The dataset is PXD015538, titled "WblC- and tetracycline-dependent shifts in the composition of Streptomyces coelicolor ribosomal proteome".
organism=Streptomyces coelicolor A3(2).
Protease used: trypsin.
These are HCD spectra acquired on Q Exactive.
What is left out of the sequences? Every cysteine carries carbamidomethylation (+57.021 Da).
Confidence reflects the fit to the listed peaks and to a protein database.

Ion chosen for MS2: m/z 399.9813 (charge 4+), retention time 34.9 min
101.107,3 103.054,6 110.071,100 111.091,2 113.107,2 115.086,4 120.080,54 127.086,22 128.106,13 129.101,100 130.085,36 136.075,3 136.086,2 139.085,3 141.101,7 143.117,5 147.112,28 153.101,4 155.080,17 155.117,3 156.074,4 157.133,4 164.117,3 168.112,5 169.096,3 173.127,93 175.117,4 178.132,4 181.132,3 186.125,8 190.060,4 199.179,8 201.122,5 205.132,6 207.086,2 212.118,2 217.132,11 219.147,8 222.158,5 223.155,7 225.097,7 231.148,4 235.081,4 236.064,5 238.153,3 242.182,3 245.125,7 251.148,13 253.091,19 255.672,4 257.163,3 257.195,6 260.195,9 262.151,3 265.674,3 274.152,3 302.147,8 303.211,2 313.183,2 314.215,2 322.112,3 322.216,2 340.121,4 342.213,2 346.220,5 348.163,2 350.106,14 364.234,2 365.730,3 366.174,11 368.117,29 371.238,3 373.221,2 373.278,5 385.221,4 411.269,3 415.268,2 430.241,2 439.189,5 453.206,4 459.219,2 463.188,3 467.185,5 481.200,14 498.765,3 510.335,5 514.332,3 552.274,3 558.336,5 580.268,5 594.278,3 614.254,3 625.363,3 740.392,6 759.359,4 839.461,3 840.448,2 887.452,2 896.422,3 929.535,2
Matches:
1. SLKKGPFVDDHLIK 0.99
Molecular formula: C74H121N19O20
Theoretical neutral mass: 1595.9035 Da
Error: -4.6 ppm
Explained intensity: 60%
Backbone bonds with an ion: 9 of 13
Protein match: Small ribosomal subunit protein uS19 (rpsS, Q9L0D6)
Residues: 4-17
Organism: Streptomyces coelicolor
Peak identities: imm K 101.107 | imm H 110.071 | imm F 120.080 | y1-H2O 129.101 | y1-NH3 130.085 | y1 147.112 | a2 173.127 | b2 201.122 | y4++ 255.672 | y2 260.195 | GPF internal 302.147 | y5++ 313.183 | KKG internal 314.215 | HLI internal 364.234 | DHL internal 366.174 | DDH internal 368.117 | y3 373.278 | KKGP internal 411.269 | KGPF internal 430.241 | PFVD internal 459.219 | VDDH internal 467.185 | DDHL internal 481.200 | y4 510.335 | b5 514.332 | y5 625.363 | y6 740.392 | y7 839.461